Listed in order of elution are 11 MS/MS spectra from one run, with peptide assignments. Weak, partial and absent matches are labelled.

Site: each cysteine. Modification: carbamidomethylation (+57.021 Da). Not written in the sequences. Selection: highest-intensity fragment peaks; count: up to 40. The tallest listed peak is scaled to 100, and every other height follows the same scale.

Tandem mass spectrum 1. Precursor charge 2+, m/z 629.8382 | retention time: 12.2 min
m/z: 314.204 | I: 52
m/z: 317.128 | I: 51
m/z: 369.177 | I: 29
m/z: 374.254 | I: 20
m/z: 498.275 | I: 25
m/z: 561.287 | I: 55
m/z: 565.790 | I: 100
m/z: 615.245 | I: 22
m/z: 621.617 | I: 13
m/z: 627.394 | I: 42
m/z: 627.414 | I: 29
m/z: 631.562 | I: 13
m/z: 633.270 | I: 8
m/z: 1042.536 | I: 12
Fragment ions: 314.204 is y_5 2+; 317.128 is b_3; 374.254 is y_3; 615.245 is b_6-NH3; 627.414 is y_5
Sequences that fit:
* MNALSDPRRAK, probability 0.90

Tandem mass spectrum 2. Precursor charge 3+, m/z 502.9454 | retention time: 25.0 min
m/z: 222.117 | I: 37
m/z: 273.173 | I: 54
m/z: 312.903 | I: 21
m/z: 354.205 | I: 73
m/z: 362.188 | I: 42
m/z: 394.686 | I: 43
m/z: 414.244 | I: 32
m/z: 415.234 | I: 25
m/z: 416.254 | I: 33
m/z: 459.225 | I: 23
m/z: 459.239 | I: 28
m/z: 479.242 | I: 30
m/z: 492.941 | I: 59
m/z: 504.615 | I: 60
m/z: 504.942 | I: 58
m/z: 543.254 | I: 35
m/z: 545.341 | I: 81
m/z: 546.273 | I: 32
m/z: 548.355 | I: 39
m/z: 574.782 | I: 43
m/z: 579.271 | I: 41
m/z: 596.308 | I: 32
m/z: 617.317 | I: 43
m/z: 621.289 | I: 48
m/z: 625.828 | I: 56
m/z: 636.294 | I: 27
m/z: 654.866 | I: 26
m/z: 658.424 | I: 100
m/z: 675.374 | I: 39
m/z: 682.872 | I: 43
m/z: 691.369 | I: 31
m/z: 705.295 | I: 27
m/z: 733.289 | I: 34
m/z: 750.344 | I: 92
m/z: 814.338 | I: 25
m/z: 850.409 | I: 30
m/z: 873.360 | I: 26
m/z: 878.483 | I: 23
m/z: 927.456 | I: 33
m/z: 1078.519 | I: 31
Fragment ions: 273.173 is y_4 2+; 414.244 is y_3-H2O; 415.234 is y_3-NH3; 545.341 is y_4; 579.271 is b_5; 658.424 is y_5; 750.344 is b_7
Sequences that fit:
* KGETYNGVLLEKR, probability 0.90

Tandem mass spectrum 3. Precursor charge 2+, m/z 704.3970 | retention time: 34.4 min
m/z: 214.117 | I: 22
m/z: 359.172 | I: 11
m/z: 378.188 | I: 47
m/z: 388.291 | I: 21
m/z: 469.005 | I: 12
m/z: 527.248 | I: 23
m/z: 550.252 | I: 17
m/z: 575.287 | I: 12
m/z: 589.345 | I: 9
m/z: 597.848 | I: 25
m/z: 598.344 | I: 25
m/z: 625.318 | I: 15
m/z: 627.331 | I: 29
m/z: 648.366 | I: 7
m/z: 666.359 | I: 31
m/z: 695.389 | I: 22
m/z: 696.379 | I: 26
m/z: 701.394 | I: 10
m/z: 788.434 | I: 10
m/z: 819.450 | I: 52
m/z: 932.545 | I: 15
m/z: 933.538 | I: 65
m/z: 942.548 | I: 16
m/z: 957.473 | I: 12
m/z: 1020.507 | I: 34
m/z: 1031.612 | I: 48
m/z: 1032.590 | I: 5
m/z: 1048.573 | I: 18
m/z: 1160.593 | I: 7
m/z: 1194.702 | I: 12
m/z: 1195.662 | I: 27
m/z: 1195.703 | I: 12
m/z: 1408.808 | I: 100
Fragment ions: 214.117 is b_2; 359.172 is b_3-H2O; 388.291 is y_3; 589.345 is b_5; 597.848 is y_10 2+; 695.389 is prec-H2O 2+; 819.450 is y_7; 932.545 is y_8; 1020.507 is b_9; 1031.612 is y_9
Sequences that fit:
* NVYVINSETIKK, probability 0.90

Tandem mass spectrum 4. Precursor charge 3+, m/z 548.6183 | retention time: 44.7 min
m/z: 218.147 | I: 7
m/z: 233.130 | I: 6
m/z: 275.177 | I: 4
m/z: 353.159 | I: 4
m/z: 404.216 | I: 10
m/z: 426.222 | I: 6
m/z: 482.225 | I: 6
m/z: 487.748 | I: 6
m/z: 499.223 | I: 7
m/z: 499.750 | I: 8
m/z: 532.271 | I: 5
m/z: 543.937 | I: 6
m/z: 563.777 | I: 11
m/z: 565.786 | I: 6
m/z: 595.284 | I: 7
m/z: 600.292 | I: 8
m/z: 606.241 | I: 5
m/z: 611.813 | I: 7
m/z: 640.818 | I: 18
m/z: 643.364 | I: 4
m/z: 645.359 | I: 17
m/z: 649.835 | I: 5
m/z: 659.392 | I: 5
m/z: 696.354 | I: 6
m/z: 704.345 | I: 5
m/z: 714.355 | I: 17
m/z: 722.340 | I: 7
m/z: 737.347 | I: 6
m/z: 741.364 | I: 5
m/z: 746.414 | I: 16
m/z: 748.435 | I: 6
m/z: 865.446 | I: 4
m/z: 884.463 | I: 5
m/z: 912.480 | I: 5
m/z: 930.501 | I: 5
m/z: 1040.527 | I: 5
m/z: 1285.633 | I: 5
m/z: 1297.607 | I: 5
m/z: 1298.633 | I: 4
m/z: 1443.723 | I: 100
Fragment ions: 218.147 is y_2; 275.177 is y_3; 353.159 is int(NHT); 404.216 is y_4; 532.271 is y_5; 563.777 is y_10 2+; 611.813 is b_11-H2O 2+; 645.359 is y_6; 746.414 is y_7; 865.446 is y_8-H2O; 1443.723 is y_13
Sequences that fit:
* TVFGLENHTIQEGAK, probability 0.99

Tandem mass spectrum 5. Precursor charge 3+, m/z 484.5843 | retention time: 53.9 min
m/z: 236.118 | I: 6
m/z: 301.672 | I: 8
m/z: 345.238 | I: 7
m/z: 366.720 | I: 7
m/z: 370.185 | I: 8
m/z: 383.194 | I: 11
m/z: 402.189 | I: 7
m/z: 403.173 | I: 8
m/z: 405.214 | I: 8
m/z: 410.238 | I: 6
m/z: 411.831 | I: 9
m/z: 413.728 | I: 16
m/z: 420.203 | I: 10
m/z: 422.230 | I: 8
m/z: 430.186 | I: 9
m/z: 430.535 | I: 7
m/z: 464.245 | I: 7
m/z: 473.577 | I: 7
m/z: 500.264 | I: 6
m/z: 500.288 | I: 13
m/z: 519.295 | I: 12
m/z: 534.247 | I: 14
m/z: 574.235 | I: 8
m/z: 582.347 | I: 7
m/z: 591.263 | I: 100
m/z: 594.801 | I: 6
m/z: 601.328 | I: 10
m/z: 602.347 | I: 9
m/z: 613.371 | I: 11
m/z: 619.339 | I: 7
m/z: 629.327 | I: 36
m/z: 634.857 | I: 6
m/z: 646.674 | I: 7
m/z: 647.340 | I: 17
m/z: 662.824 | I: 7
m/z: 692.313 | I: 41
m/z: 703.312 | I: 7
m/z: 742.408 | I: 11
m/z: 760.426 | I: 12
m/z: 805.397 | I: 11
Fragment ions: 402.189 is y_3-H2O; 403.173 is y_3-NH3; 405.214 is int(KFE); 420.203 is y_3; 422.230 is b_7-H2O 2+; 500.288 is b_4-H2O; 534.247 is y_4; 574.235 is y_5-NH3; 591.263 is y_5; 629.327 is b_5-H2O; 647.340 is b_5; 692.313 is y_6; 742.408 is b_6-H2O; 760.426 is b_6; 805.397 is y_7
Sequences that fit:
* ELKFELTGNMNR, probability 0.90

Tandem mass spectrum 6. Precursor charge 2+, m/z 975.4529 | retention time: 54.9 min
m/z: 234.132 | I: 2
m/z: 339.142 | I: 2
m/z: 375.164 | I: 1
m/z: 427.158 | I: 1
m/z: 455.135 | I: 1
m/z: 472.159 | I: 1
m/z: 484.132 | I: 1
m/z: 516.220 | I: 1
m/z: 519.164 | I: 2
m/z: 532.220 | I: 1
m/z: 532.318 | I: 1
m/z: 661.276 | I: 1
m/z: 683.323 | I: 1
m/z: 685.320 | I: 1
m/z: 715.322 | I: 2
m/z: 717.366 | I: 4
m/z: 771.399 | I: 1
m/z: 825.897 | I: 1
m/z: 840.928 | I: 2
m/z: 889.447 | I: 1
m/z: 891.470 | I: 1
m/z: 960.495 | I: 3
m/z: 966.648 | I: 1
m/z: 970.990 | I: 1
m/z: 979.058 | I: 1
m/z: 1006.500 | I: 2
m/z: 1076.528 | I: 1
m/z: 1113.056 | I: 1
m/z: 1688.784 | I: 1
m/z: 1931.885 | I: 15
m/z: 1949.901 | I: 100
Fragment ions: 889.447 is y_8; 960.495 is y_9; 1688.784 is b_16; 1949.901 is prec
Sequences that fit:
* ENGGCPFLDADKDGVLDK, probability 0.60

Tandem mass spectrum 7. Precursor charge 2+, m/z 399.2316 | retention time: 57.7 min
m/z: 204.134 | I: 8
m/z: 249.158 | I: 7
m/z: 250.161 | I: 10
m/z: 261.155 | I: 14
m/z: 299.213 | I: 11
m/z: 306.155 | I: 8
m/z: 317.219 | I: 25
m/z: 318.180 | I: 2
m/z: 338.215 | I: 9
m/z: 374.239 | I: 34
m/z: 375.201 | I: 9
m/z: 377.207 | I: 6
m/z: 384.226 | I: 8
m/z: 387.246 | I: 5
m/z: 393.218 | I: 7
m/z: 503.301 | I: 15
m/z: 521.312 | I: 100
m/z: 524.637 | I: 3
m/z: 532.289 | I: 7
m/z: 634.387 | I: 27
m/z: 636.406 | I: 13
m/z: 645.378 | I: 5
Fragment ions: 261.155 is b_2; 317.219 is y_3; 318.180 is b_3
Sequences that fit:
* IFGYGLK, probability 0.80

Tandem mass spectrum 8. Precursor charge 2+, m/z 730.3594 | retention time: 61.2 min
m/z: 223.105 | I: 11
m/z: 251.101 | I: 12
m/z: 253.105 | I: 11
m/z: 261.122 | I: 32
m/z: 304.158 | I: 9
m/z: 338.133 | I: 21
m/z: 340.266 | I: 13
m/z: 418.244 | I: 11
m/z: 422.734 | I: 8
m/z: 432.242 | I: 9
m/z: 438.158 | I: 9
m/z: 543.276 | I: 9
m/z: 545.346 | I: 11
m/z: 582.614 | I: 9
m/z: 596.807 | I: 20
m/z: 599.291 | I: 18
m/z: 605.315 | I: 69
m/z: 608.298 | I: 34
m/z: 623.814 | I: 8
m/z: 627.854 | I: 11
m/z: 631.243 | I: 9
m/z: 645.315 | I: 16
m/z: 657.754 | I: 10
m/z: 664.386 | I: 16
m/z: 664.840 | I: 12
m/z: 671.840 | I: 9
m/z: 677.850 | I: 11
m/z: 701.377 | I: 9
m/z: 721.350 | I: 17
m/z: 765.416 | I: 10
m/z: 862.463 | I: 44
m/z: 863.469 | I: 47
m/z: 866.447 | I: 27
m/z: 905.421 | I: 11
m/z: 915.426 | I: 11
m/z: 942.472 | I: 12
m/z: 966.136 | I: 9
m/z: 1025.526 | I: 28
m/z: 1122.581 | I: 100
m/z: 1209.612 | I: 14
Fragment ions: 599.291 is y_10-H2O 2+; 608.298 is y_10 2+; 664.386 is y_5; 664.840 is y_11 2+; 721.350 is prec-H2O 2+
Sequences that fit:
* MLHNANDWFAIK, probability 0.90

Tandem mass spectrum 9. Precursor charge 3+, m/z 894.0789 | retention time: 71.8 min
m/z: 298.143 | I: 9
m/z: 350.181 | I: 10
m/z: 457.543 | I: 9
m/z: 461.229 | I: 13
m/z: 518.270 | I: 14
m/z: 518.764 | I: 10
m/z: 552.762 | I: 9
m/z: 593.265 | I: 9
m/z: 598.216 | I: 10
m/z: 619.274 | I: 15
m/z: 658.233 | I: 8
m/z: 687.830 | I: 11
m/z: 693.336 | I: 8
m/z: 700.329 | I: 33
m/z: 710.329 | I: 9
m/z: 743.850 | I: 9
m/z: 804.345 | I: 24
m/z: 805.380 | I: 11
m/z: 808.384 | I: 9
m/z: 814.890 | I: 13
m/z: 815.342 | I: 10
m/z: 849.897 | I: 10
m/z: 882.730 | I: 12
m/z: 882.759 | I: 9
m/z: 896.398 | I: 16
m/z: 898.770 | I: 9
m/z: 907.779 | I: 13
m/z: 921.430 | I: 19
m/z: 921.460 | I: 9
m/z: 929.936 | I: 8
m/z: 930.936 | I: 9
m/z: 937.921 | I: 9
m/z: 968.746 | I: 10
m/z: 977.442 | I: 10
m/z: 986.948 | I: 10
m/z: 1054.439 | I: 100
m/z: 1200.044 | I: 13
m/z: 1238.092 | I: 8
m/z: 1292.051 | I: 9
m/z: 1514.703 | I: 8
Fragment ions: 461.229 is b_8 2+; 700.329 is b_12 2+; 804.345 is y_6; 805.380 is b_14-NH3 2+; 815.342 is y_13-NH3 2+; 929.936 is b_16-H2O 2+; 986.948 is y_16 2+; 1054.439 is y_8
Sequences that fit:
* EHNIDVVNLSDYNISYYDYESK, probability 0.60

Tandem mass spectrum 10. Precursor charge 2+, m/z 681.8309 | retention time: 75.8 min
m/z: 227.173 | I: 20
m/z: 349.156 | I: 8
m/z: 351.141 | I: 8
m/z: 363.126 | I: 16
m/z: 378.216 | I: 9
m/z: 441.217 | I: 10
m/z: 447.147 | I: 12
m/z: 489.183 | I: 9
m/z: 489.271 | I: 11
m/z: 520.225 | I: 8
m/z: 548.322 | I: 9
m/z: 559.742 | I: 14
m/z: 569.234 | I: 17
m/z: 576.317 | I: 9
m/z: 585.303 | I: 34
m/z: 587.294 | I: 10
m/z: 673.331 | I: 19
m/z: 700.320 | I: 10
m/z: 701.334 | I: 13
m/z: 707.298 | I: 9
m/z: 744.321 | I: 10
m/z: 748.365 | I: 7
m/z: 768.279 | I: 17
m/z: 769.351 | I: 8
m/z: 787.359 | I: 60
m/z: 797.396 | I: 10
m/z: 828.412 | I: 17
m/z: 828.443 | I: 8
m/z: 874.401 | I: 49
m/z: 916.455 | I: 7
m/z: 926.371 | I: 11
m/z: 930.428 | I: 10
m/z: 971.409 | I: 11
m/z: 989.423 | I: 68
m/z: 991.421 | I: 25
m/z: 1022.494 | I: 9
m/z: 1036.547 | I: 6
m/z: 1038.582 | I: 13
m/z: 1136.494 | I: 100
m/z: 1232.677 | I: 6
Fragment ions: 227.173 is b_2; 489.271 is b_4; 559.742 is y_10-H2O 2+; 585.303 is y_5; 673.331 is prec-NH3 2+; 700.320 is y_6; 769.351 is y_7-H2O; 787.359 is y_7; 874.401 is y_8; 971.409 is y_9-H2O; 989.423 is y_9; 1136.494 is y_10
Sequences that fit:
* LLFDSSDSFFGK, probability 0.99

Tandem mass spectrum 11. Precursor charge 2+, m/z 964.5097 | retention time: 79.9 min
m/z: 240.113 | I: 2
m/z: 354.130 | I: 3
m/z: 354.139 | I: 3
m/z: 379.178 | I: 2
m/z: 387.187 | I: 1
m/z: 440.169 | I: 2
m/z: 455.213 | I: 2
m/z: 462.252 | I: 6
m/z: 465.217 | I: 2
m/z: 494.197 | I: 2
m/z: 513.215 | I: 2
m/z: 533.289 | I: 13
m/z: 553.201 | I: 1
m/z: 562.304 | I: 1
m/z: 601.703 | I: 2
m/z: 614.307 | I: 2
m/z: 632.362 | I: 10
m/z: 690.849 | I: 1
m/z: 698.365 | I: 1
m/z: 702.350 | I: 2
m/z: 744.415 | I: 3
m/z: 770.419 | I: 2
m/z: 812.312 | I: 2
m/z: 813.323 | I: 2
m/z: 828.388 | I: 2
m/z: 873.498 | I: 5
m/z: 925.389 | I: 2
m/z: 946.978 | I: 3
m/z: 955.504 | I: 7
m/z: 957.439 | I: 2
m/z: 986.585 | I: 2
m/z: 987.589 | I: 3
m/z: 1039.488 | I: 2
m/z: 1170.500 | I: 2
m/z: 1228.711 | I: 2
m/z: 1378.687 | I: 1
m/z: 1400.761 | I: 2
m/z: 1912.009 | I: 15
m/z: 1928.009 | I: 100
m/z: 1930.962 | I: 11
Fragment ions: 354.139 is b_4-NH3; 387.187 is int(AEVS); 462.252 is y_4; 533.289 is y_5; 632.362 is y_6; 770.419 is y_15-H2O 2+; 812.312 is b_9-NH3; 873.498 is y_8; 925.389 is b_10-NH3; 955.504 is prec-H2O 2+; 986.585 is y_9; 1228.711 is y_11; 1378.687 is b_14-NH3; 1928.009 is prec
Sequences that fit:
* QQGGASGNELLQLVAEVSK, probability 0.90

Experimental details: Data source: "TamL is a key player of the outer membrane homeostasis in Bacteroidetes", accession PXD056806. Species of origin: Flavobacterium johnsoniae. Recorded for this sample: medium: CYE medium. The proteins had been digested by trypsin. Source instrument: timsTOF Pro.